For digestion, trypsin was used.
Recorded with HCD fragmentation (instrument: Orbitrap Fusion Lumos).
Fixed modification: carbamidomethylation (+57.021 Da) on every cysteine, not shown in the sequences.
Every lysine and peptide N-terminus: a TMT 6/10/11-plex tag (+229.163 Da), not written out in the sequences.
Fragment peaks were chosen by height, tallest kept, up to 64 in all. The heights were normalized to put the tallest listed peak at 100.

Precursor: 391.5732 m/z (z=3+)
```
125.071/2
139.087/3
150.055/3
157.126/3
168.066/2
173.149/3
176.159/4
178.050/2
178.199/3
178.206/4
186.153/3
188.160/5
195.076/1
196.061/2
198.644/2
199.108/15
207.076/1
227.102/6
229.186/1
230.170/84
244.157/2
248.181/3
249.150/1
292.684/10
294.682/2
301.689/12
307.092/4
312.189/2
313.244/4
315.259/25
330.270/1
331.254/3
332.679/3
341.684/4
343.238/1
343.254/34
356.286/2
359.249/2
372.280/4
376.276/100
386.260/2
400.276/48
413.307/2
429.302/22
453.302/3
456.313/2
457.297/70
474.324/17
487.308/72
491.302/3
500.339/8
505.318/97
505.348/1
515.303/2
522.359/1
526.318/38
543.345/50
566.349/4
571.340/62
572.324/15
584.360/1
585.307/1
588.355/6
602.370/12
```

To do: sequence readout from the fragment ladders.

With m/z 391.5732 and charge 3+, the precursor has a neutral mass of 1171.698 Da.

y fragments, read from the C-terminus, starting with one water and one proton (19.018):
y1 376.276: +357.258 = K(+229.16)
y2 505.318: +129.042 = E
y3 602.370: +97.052 = P
Going from the last y ion to the whole peptide (MH+): 570.34 = a gap, not read here

Reading from the N-terminal end, the b series starts at a proton (1.007):
b1 343.254: +342.247 = L/I with the terminal +229.16
b2 400.276: +57.022 = G
b3 457.297: +57.021 = G
b4 571.340: +114.043 = N
From: last b ion; to: whole peptide (MH+ - H2O); difference: 583.35 = a gap, not read here

Record: peptide LGGNPEK, matched; mass 1171.697 Da, calculated. The ladders do not distinguish L from I.

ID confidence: almost certain
Labelled peaks: 376.276 = y1; 505.318 = y2; 230.170 = whole tag; 487.308 = y2-18; 457.297 = b3; 571.340 = b4; 543.345 = a4; 400.276 = b2; 343.254 = b1; 315.259 = a1; 429.302 = a3; 199.108 = PE-28 internal; 301.689 = y3(2+); 602.370 = y3; 292.684 = y3-18(2+); 227.102 = PE internal; 372.280 = a2; 244.157 = y2-18(2+); 359.249 = y1-17; 584.360 = y3-18